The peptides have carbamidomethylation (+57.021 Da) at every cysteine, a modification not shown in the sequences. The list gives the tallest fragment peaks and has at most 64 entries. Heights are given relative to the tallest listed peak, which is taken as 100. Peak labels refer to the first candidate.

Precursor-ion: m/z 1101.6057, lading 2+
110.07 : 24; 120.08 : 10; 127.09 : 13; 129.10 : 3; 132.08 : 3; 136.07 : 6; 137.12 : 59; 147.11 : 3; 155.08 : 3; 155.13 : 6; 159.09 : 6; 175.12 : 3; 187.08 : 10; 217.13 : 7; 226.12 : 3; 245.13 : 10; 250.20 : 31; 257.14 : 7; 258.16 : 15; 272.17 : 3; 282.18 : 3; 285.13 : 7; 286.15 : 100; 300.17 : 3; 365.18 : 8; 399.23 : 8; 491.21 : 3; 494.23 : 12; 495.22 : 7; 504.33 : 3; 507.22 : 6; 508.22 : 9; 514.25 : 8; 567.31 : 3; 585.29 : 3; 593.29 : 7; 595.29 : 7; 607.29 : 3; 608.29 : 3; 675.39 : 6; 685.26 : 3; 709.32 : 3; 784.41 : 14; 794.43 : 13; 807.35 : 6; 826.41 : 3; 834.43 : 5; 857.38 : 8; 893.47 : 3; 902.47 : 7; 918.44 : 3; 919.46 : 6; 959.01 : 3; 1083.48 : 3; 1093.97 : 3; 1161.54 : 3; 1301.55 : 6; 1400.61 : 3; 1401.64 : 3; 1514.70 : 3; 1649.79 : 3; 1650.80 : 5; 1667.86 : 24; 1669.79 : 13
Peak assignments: 155.13 [y1 +K(+8)], 504.33 [y4 +HVL], 675.39 [y6 +GN], 1667.86 [y15], 834.43 [y15^2], 902.47 [y16^2 +K(+8)], 959.01 [y17^2 +I], 286.15 [b2 +VW], 399.23 [b3 +I], 918.44 [b16^2], 137.12 [y1-H2O], 250.20 [y2-H2O], 1650.80 [y15-NH3], 893.47 [y16-H2O^2], 784.41 [b14-NH3^2], 258.16 [a2], 127.09 [int PG-CO], 155.08 [int PG], 226.12 [int PGA], 272.17 [int WI-CO], 300.17 [int WI], 110.07 [immonium H], 120.08 [immonium F], 136.07 [immonium Y], 159.09 [immonium W]
ID: VWIK(+8)PGAEQSFLYGNHVLK(+8) (0.80) / something unlisted (0.20)
Measured neutral mass: 2201.197 Da

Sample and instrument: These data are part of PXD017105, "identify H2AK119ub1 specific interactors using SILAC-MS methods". Biological source: Homo sapiens. The sample: strain: HEK293T; material: nuclear extract pull-down; extract: mononucleosome pull-down, in-gel digest; bait: H2AK119ub1 mononucleosome and unmodified H2A mononucleosome mixed. Protease used: trypsin. Fragmentation: HCD; instrument: Q Exactive.